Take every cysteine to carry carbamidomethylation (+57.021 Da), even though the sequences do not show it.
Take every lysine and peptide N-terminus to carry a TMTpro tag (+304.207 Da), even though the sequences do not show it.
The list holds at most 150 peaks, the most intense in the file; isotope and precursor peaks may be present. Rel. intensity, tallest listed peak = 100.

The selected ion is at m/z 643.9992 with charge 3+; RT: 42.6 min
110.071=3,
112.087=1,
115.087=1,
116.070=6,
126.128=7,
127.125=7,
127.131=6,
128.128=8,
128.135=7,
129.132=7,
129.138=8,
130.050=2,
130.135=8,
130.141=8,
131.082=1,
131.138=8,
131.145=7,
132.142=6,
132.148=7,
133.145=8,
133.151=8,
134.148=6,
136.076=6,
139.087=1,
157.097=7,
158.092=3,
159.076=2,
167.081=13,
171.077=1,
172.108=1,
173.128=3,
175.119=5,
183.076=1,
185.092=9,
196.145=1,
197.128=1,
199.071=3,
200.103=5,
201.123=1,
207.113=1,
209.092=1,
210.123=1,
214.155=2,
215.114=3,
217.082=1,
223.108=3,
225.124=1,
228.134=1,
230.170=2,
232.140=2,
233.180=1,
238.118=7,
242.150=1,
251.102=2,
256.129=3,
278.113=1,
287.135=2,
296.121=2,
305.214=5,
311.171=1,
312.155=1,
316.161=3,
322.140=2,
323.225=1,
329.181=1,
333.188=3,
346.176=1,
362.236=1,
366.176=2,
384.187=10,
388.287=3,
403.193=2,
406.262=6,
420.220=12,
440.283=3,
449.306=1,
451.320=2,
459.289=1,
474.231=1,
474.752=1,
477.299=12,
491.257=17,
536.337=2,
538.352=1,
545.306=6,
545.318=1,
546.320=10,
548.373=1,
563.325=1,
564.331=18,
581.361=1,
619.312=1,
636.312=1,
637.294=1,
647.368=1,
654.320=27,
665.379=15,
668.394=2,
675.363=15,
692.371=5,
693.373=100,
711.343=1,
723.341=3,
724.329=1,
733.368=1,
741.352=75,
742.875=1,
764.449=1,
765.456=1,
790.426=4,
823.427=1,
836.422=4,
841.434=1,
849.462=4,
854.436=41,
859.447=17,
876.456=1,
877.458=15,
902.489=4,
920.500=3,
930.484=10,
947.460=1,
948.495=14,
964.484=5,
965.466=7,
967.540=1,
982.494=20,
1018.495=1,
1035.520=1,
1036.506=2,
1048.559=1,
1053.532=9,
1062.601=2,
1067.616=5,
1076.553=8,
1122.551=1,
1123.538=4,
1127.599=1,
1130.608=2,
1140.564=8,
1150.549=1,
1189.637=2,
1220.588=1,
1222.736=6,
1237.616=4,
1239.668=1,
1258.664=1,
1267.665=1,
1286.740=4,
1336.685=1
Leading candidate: TASEPSAQLSYASTGR
Posterior probability: 0.99
Modifications: only the fixed ones; Chemical formula: C75[13C]7H133N21[15N]2O30; Calculated monoisotopic mass: 1928.9764 Da; Backbone bonds with an ion: 15 of 15; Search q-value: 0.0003; Species: Rattus norvegicus
Fragment ions: 175.119 y1, 232.140 y2, 333.188 y3, 420.220 y4, 491.257 y5, 654.320 y6, 741.352 y7, 854.436 y8, 982.494 y9, 1053.532 y10, 1140.564 y11, 1237.616 y12, 619.312 y12^2+, 406.262 b1, 477.299 b2, 564.331 b3, 693.373 b4, 790.426 b5, 877.458 b6, 948.495 b7, 1076.553 b8, 1189.637 b9, 158.092 y1-NH3, 215.114 y2-NH3, 316.161 y3-NH3, 403.193 y4-NH3, 474.231 y5-NH3, 636.312 y6-H2O, 637.294 y6-NH3, 723.341 y7-H2O, 724.329 y7-NH3, 836.422 y8-H2O, 964.484 y9-H2O, 965.466 y9-NH3, 1035.520 y10-H2O, 1036.506 y10-NH3, 1122.551 y11-H2O, 1123.538 y11-NH3, 1220.588 y12-NH3, 459.289 b2-H2O, 546.320 b3-H2O, 675.363 b4-H2O, 859.447 b6-H2O, 930.484 b7-H2O, 1258.664 b10-H2O, 449.306 a2, 536.337 a3, 665.379 a4, 849.462 a6, 920.500 a7, 1048.559 a8, 131.082 internal AS-CO, 157.097 internal PS-CO, 159.076 internal AS, 167.081 internal PS-H2O, 172.108 internal AQ-CO, 173.128 internal LS-CO, 185.092 internal PS, 199.071 internal SE-H2O, 200.103 internal AQ, 201.123 internal LS, 214.155 internal QL-CO, 217.082 internal SE, 223.108 internal SY-CO, 238.118 internal PSA-H2O, 242.150 internal QL, 251.102 internal SY, 256.129 internal PSA, 287.135 internal SAQ, 311.171 internal QLS-H2O, 322.140 internal SYA, 329.181 internal QLS, 384.187 internal PSAQ, 112.087 R-NH3 immonium, 136.076 Y immonium, 305.214 intact tag, 126.128 tag reporter, 127.125 tag reporter, 127.131 tag reporter, 128.128 tag reporter, 128.135 tag reporter, 129.132 tag reporter, 129.138 tag reporter, 130.135 tag reporter, 130.141 tag reporter, 131.138 tag reporter, 131.145 tag reporter, 132.142 tag reporter, 132.148 tag reporter, 133.145 tag reporter, 133.151 tag reporter, 134.148 tag reporter

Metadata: Sample organism: Rattus norvegicus. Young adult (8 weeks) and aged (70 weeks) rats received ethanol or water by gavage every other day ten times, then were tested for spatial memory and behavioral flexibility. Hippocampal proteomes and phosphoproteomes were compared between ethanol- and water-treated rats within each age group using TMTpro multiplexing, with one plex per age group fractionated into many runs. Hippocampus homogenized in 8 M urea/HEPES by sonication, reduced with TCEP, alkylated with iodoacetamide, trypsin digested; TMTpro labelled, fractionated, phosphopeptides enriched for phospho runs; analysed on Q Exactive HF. Sample conditions: material: hippocampus; time: young adult (8 weeks old at start); tmt mix: ethanol gavage and water gavage rats; fraction: 18. Peptides were generated by digestion with trypsin. Instrument | Q Exactive HF.